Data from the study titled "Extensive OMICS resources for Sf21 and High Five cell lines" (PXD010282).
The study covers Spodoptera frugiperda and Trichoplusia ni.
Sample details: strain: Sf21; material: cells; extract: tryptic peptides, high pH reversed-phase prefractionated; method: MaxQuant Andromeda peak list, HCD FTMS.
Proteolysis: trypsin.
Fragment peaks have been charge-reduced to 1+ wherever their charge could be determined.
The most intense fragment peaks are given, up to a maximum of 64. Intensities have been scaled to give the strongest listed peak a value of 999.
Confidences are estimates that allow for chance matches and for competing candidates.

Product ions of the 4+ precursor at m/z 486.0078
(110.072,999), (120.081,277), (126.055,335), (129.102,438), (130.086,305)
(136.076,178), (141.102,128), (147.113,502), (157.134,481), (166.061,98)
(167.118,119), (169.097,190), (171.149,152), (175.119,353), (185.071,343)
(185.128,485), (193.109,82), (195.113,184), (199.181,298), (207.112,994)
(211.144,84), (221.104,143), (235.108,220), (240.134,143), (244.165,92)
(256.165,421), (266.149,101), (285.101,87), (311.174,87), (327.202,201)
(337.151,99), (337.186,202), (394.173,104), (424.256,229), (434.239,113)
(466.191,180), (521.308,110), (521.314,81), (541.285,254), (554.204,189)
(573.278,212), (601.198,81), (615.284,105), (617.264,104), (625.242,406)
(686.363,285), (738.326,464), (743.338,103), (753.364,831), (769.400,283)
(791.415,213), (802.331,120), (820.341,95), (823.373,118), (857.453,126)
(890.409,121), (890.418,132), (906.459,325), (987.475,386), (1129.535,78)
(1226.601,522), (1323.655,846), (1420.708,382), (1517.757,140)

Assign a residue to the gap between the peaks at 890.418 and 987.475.
Observed 97.057, residue mass 97.053, matched to proline (P).

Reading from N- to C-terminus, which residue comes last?
Arginine (R).

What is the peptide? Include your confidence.
ALAAPPPPPAAPHPDSHAAR
Est. probability: 0.99

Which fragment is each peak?
y1 at 175.12, y5 at 541.29, y7 at 753.36, y8 at 890.42, y9 at 987.48, y12 at 1226.60, y13 at 1323.66, y14 at 1420.71, y15 at 1517.76, b2 at 185.13, b3 at 256.17, b4 at 327.20, b5 at 424.26, b6 at 521.31, b2-H2O at 167.12, a2 at 157.13, internal-AP-CO at 141.10, internal-AP at 169.10, internal-PP at 195.11, internal-AAP at 240.13, internal-APP at 266.15, internal-AAPP at 337.19, internal-PPPAA at 434.24, immonium H at 110.07

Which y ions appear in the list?
y1, y5, y7, y8, y9, y12, y13, y14 and y15.

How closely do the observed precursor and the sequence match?
Theory gives m/z 486.0077; the error is then +0.2 ppm.

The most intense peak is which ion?
The m/z 110.072 peak is immonium H, meaning the immonium ion of histidine.

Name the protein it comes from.
ubiquitinyl hydrolase 1 (LOC118263145, A0A9R0EYW5, Spodoptera frugiperda), residues 2107 to 2126; it is shared, with other genes numbering 1.